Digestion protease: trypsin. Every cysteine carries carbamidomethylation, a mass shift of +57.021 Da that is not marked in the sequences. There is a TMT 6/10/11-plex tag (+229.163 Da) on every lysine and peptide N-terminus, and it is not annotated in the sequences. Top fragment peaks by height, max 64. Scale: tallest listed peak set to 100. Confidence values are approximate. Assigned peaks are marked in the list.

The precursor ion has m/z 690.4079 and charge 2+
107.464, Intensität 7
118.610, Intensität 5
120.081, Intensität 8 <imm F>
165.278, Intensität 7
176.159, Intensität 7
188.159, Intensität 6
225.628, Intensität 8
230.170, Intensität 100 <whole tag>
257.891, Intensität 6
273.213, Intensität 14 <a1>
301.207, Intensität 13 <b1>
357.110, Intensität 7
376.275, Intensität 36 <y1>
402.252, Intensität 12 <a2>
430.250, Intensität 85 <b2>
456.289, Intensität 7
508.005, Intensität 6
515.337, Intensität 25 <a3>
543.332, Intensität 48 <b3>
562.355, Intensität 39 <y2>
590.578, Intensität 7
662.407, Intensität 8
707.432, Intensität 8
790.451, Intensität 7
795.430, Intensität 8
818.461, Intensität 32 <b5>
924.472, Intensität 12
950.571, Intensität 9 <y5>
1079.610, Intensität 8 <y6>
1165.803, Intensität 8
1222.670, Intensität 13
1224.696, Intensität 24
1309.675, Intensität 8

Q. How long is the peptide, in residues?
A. A total of 7 residues.

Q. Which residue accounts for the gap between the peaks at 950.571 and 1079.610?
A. The difference is 129.039, which corresponds to glutamate (E), residue mass 129.043.

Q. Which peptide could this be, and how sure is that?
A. AELFQWK
Confidence: 95%

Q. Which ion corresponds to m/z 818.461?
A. m/z 818.461 = b5; the first 5 residues (AELFQ), charge 1+.

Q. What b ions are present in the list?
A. b1, b2, b3 and b5.

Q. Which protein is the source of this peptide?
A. dCTP pyrophosphatase 1 (DCTPP1, Q9H773), residues 68 to 74.